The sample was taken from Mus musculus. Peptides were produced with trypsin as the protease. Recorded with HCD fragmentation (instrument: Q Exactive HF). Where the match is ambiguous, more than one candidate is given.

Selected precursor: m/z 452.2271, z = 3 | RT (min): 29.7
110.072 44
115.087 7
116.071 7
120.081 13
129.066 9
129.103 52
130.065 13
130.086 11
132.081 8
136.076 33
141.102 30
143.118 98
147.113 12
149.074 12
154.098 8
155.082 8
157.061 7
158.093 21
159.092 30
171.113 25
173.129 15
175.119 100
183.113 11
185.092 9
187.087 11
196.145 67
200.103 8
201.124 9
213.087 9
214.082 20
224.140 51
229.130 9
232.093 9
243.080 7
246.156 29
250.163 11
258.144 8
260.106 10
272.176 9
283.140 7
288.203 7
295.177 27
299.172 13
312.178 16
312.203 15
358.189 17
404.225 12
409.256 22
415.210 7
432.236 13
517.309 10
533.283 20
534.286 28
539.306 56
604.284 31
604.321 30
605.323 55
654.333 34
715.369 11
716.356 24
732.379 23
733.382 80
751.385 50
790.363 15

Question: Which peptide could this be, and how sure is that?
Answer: MQSSGIPDGGHIR (confidence 90%)

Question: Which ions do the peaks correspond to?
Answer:
- 110.07: imm(H)
- 158.09: y1-NH3
- 175.12: y1
- 214.08: SSG-H2O internal
- 232.09: SSG internal
- 243.08: b2-NH3
- 258.14: SGI internal
- 260.11: b2
- 288.20: y2
- 539.31: y5
- 654.33: y6
- 751.39: y7
Further peaks fit a co-eluting peptide: AVQATWAR (2+, m/z 451.75): b2 171.11, y2 246.16, b3 299.17, y3 432.24, y4 533.28, y5 604.32, y6 732.38